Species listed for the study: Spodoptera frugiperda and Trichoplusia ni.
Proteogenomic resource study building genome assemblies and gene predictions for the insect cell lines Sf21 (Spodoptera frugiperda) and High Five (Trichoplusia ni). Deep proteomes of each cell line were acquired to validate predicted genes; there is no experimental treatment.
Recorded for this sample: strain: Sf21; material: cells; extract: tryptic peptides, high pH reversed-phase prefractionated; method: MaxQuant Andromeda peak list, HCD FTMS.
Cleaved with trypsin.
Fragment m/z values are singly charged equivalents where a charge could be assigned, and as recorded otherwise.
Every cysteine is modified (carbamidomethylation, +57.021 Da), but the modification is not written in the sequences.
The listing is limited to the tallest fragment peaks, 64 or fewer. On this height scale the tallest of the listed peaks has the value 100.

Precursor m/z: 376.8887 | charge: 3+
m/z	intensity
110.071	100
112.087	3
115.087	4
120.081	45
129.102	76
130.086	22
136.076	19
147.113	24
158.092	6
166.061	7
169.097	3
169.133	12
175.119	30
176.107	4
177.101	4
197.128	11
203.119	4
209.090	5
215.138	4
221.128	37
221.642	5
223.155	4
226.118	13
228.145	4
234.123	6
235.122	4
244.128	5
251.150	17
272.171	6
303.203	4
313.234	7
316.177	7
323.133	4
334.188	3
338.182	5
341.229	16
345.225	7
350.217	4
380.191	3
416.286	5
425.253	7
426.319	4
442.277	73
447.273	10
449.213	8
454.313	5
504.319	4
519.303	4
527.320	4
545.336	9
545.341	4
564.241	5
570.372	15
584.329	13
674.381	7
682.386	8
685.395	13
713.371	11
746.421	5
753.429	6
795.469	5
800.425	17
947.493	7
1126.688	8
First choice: HPVLHELGVK - 99%
Theoretical neutral mass: 1127.6451 Da
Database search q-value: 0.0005
Observed mass: 1127.644 Da
Order taken from the database: H1-P2, G8-V9
Peak assignments: 110.071 (immonium H); 129.102 (y1-H2O); 130.086 (y1-NH3); 147.113 (y1); 235.122 (b2); 303.203 (y3); 316.177 (b3-H2O); 334.188 (b3); 350.217 (internal-VLH); 380.191 (internal-LHE); 416.286 (y4); 447.273 (b4); 527.320 (y5-H2O); 545.336 (y5); 584.329 (b5); 682.386 (y6); 713.371 (b6); 795.469 (y7)